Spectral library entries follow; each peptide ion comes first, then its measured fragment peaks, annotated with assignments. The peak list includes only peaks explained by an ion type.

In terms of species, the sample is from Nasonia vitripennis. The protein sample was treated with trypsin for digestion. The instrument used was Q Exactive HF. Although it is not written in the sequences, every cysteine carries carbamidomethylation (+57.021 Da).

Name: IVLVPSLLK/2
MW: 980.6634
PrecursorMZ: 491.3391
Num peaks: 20
70.07 18 immonium P
72.08 24 immonium V
84.08 13 immonium K-NH3
86.10 100 immonium L/I
129.10 16 y1-H2O
130.09 5 y1-NH3
147.11 9 y1
173.13 2 int SL-CO
185.16 48 a2
201.12 3 int SL
213.16 25 b2
260.20 2 y2
280.16 2 int PSL-H2O
298.18 7 int PSL
326.24 3 b3
373.28 3 y3
411.26 2 int PSLL
557.36 28 y5
656.43 6 y6
769.51 16 y7
ID confidence: almost certain